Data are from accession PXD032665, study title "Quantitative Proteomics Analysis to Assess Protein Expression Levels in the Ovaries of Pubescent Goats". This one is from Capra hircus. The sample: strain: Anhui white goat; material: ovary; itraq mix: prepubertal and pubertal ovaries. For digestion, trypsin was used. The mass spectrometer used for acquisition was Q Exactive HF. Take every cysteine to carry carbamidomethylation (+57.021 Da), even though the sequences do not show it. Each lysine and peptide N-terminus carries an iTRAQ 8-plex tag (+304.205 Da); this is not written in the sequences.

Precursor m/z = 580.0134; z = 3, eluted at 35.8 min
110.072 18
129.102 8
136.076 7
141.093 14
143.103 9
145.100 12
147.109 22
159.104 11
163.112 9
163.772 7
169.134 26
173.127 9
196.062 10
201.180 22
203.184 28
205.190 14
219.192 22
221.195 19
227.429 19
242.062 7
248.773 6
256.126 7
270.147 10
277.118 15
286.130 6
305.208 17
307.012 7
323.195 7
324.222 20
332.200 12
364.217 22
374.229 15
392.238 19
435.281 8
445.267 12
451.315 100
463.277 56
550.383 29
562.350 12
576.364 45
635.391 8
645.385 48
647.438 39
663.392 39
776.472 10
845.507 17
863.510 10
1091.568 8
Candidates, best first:
1) SAISLSNNPVK, 99%
Elemental formula: C62[13C]14H132N20[15N]2O23; Precursor mass error: -3.6 ppm; Matched intensity: 52%; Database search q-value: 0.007; Observed mass: 1737.018 Da; Termini: one end was not made by the enzyme; Residues whose order the peaks leave open: none
Assigned peaks: 451.315 -> y1 | 550.383 -> y2 | 647.438 -> y3 | 324.222 -> y3++ | 392.238 -> b1 | 463.277 -> b2 | 576.364 -> b3 | 663.392 -> b4 | 776.472 -> b5 | 863.510 -> b6 | 445.267 -> b2-H2O | 645.385 -> b4-H2O | 845.507 -> b6-H2O | 435.281 -> a2 | 305.208 -> whole tag